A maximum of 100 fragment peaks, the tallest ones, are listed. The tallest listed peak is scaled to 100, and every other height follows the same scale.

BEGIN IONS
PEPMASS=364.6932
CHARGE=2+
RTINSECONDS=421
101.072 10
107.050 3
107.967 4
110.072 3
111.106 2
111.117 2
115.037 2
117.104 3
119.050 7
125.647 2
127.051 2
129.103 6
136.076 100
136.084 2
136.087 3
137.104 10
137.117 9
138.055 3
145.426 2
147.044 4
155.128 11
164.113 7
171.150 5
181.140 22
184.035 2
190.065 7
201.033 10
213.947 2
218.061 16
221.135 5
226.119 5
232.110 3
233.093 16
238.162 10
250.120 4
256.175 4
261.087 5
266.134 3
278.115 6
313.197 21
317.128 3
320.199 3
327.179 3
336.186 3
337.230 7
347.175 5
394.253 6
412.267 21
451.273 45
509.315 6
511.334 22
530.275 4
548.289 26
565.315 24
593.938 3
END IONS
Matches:
1. YNGGVGR(+6.02) (confidence 0.99)
PTMs: a heavy SILAC label on R7
Chemical formula: C24[13C]6H47N11O10
Monoisotopic mass: 727.3709 Da
Share of listed intensity explained: 51%
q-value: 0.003
Measured neutral mass: 727.372 Da
Residues the ladder does not order: none
Explained peaks:
immonium Y 136.076
y1-NH3 164.113
y1 181.140
y2-NH3 221.135
y2 238.162
a2 250.120
b2-NH3 261.087
b2 278.115
b3-H2O 317.128
y3 337.230
y4 394.253
y5 451.273
y6-NH3 548.289
y6 565.315

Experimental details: The material is from Homo sapiens. Conditions of this sample: strain: MKN-74; material: cells; health: stomach cancer; fraction: fraction 7. Protease used: trypsin. MS instrument: Q Exactive | fragmentation: HCD.